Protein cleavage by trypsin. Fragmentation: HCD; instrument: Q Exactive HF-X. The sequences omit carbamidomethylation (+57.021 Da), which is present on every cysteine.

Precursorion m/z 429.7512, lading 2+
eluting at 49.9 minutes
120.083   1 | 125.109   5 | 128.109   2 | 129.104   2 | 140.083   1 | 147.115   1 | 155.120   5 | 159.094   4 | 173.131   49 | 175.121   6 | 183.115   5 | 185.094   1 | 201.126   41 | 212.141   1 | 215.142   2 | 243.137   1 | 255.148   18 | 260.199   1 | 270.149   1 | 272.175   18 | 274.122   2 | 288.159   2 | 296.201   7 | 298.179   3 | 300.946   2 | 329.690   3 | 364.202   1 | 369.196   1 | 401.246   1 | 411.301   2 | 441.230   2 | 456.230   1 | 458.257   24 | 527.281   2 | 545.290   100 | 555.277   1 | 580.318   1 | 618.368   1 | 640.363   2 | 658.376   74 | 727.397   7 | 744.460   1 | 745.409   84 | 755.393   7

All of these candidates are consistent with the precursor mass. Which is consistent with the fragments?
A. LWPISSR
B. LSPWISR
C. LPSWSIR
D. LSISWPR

LSISWPR (D).

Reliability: 99%
Assigned peaks: y_1 (175.121), y_2 (272.175), y_3 (458.257), y_4 (545.290), y_5 (658.376), y_5^2 (329.690), y_6 (745.409), b_2 (201.126), b_4 (401.246), y_2-NH3 (255.148), y_3-NH3 (441.230), y_4-H2O (527.281), y_5-H2O (640.363), y_6-H2O (727.397), y_6-H2O^2 (364.202), b_2-H2O (183.115), b_3-H2O (296.201), a_2 (173.131), int SIS-H2O (270.149), int SW (274.122), int SIS (288.159), imm W (159.094)